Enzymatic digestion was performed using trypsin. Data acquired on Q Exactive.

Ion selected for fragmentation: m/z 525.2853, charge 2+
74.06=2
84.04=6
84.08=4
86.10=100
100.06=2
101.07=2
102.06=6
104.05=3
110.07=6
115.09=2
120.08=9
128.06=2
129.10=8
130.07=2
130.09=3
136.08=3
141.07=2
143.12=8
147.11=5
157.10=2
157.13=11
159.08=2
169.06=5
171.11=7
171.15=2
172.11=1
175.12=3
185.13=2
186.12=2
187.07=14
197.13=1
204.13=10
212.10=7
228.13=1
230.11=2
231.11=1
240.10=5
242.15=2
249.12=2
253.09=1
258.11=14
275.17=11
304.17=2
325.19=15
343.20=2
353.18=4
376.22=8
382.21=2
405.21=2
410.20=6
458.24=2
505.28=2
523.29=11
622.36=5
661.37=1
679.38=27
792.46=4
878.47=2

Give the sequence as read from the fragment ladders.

The precursor at m/z 525.2853 with charge 2+ has a neutral mass of 1048.556 Da.

y series, reading in from the C-terminus, initial value water plus a proton (19.018):
y1 147.11: +128.09 = K
y2 204.13: +57.02 = G
y3 275.17: +71.04 = A
y4 376.22: +101.05 = T
y5 523.29: +147.07 = F
y6 622.36: +99.07 = V
y7 679.38: +57.02 = G
y8 792.46: +113.08 = L/I
Between the last y ion and the whole peptide (MH+): 257.10 = possibly A + W, or C(+57.02) + P, or E + Q (order not shown)

b series, read from the N-terminus, starting from a proton (1.007):
b? 187.07: +186.06 = possibly W, or A + D, or E + G (order not shown)
b? 258.11: +71.04 = A

What the steps support is <186.06>ALGVFTAGK; they leave the rest open. Mass does not tell L from I, so L stands for either.

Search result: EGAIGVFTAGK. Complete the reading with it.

- EG: calculated 186.064, observed 186.06
The whole peptide comes to 1048.555 Da, against 1048.556 measured.

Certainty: 0.99
Peak labels:
immonium L/I 86.10
y7 679.38
b3 258.11
b2 187.07
y5 523.29
internal AI-CO 157.13
y3 275.17
y2 204.13
immonium F 120.08
y4 376.22
internal IG-CO 143.12
y1-H2O 129.10
internal IG 171.11
a1 102.06
b5-H2O 410.20
immonium E-H2O 84.04
b2-H2O 169.06
y1 147.11
y6 622.36
b3-H2O 240.10
b4-H2O 353.18
immonium K-NH3 84.08
y8 792.46
y1-NH3 130.09
a3 230.11
internal GAI 242.15
a2 159.08
internal FT 249.12
internal AI 185.13
internal GVFT 405.21
y5-H2O 505.28
internal GVF 304.17
y2-H2O 186.12
immonium T 74.06
internal GV 157.10
internal FT-H2O 231.11
y7-H2O 661.37